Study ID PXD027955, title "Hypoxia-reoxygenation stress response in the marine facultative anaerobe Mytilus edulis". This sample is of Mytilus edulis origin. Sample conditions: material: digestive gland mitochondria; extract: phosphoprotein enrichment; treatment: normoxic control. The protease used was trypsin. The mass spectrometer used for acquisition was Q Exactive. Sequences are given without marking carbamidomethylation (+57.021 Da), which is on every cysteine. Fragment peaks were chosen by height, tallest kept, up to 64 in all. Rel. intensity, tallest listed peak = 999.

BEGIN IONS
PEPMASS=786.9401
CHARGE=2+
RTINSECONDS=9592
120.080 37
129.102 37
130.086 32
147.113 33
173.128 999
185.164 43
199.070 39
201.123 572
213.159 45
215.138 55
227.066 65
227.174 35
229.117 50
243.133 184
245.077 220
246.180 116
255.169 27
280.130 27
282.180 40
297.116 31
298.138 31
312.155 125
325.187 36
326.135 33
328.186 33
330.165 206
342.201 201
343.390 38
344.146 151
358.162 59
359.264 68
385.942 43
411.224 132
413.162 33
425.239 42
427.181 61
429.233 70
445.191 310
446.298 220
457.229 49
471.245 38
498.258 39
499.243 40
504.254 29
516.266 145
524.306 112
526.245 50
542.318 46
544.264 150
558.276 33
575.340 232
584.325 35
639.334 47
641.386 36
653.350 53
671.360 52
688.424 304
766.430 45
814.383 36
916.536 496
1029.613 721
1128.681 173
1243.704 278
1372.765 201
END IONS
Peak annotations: {"y1 +K": 147.113, "y2 +V": 246.180, "y3 +L": 359.264, "y4 +S": 446.298, "y5 +E": 575.340, "y6 +I": 688.424, "y8 +EV": 916.536, "y9 +L": 1029.613, "y10 +V": 1128.681, "y11 +D": 1243.704, "y12 +E": 1372.765, "b2 +SL": 201.123, "b3 +E": 330.165, "b4 +D": 445.191, "b5 +V": 544.264, "y1-H2O": 129.102, "y1-NH3": 130.086, "b3-H2O": 312.155, "b4-H2O": 427.181, "b5-H2O": 526.245, "b6-H2O": 639.334, "a2": 173.128, "a5": 516.266, "internal VL-CO": 185.164, "internal VL": 213.159, "internal LE-CO": 215.138, "internal ED-H2O": 227.066, "internal EV": 229.117, "internal LE": 243.133, "internal ED": 245.077, "internal EDV-H2O": 326.135, "internal DVL": 328.186, "internal VLE": 342.201, "internal EDV": 344.146, "internal LED": 358.162, "internal VIES": 429.233, "internal LEDV": 457.229, "internal EVIE": 471.245}
Interpretation: SLEDVLEVIESLVK - confident
Modifications: none
Monoisotopic mass: 1571.8658 Da
Mass error: -0.1 ppm
Share of listed intensity explained: 86%
Bonds covered: 11 of 13
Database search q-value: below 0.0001